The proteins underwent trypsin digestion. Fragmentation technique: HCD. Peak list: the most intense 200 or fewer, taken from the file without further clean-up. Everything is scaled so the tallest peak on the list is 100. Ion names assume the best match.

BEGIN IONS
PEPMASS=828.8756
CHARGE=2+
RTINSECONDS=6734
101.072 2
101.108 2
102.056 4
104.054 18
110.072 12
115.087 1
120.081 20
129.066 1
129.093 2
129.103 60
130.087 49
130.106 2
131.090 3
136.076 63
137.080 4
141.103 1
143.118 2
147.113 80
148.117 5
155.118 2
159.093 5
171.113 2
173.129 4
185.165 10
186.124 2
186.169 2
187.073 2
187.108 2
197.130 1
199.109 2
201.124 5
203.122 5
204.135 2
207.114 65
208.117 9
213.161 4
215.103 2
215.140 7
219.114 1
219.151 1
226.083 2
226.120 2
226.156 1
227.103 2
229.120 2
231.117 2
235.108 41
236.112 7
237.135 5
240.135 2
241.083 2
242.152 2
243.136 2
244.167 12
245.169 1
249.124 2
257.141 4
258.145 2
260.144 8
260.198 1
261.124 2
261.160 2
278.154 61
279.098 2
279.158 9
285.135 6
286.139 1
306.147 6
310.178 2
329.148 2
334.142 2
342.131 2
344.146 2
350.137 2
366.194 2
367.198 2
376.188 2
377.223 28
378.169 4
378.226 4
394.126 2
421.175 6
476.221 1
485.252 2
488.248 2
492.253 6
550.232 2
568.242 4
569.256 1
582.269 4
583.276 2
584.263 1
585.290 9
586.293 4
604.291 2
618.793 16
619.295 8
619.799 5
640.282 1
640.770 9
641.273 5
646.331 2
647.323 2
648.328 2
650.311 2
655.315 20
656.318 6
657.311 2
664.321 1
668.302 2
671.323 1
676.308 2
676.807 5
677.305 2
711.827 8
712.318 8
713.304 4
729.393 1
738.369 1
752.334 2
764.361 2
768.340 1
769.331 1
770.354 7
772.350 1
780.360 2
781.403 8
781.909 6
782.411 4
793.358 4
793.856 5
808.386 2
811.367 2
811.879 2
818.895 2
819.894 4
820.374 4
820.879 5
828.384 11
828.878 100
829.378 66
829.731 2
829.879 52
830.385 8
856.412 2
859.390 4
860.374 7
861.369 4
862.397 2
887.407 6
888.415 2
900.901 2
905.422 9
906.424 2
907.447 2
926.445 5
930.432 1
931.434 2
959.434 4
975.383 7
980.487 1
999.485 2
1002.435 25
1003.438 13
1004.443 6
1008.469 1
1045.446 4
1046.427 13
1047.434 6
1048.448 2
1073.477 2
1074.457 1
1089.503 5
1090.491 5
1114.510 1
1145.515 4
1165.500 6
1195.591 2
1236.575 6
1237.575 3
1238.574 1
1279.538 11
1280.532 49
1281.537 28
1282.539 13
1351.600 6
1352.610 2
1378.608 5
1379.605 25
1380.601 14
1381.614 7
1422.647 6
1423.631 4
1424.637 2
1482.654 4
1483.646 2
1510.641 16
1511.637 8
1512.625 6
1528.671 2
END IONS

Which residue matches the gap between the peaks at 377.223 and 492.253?
The observed gap, 115.030, agrees with the residue mass of aspartate (D), 115.027.

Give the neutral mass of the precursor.
Neutral mass: 1655.737 Da; formula: (m/z − 1.00728) × 2.

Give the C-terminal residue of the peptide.
Lysine, i.e. K.

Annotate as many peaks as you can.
[(147.113, "y1 +K"), (278.154, "y2 +M"), (377.223, "y3 +V"), (492.253, "y4 +D"), (655.315, "y5 +Y"), (770.354, "y6 +N[+0.9840]"), (926.445, "y7 +R"), (1089.503, "y8 +Y"), (1236.575, "y9 +F"), (618.793, "y9++"), (1351.600, "y10 +D"), (676.308, "y10++"), (1422.647, "y11 +A"), (711.827, "y11++"), (793.358, "y12++ +Y"), (235.108, "b2 +AY"), (306.147, "b3 +A"), (421.175, "b4 +D"), (568.242, "b5 +F"), (887.407, "b7 +YR"), (1002.435, "b8 +N[+0.9840]"), (1165.500, "b9 +Y"), (1280.532, "b10 +D"), (640.770, "b10++"), (1379.605, "b11 +V"), (1510.641, "b12 +M"), (129.103, "y1-H2O"), (130.087, "y1-NH3"), (260.144, "y2-H2O"), (261.124, "y2-NH3"), (752.334, "y6-H2O"), (550.232, "b5-H2O"), (713.304, "b6-H2O"), (207.114, "a2"), (820.374, "precursor-NH3++"), (828.878, "precursor++"), (187.073, "internal-AD"), (187.108, "internal-DV-CO"), (203.122, "internal-VM-CO"), (215.103, "internal-DV"), (231.117, "internal-VM"), (279.098, "internal-N[+0.9840]Y"), (334.142, "internal-ADF"), (350.137, "internal-YAD"), (378.169, "internal-YDV"), (394.126, "internal-N[+0.9840]YD"), (582.269, "internal-DFYR"), (101.108, "Imm-K"), (104.054, "Imm-M"), (120.081, "Imm-F"), (136.076, "Imm-Y"), (130.106, "y1-H2O isotope"), (131.090, "y1-NH3 isotope"), (137.080, "Imm-Y isotope"), (148.117, "y1 isotope"), (208.117, "a2 isotope"), (236.112, "b2 isotope"), (279.158, "y2 isotope"), (378.226, "y3 isotope"), (583.276, "internal-DFYR isotope"), (619.295, "y9++ isotope"), (619.799, "y9++ 2nd isotope"), (641.273, "b10++ isotope"), (656.318, "y5 isotope"), (793.856, "y12++ isotope"), (820.879, "precursor-NH3++ isotope"), (829.378, "precursor++ isotope"), (829.879, "precursor++ 2nd isotope"), (830.385, "precursor++ 3rd isotope"), (888.415, "b7 isotope"), (1003.438, "b8 isotope"), (1004.443, "b8 2nd isotope"), (1237.575, "y9 isotope"), (1238.574, "y9 2nd isotope"), (1281.537, "b10 isotope"), (1282.539, "b10 2nd isotope"), (1352.610, "y10 isotope"), (1380.601, "b11 isotope"), (1381.614, "b11 2nd isotope"), (1511.637, "b12 isotope")]

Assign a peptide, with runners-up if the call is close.
AYADFYRN[+0.9840]YDVMK - 99%

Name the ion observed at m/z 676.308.
Ion: y10++. m/z: 676.308. Corresponds to the last 10 residues (DFYRNYDVMK), charge 2+.

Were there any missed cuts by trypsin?
No cut occurred after R7, so the count is 1.

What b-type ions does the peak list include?
b2, b3, b4, b5, b7, b8, b9, b10, b11 and b12.

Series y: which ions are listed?
y1, y2, y3, y4, y5, y6, y7, y8, y9, y10, y11 and y12.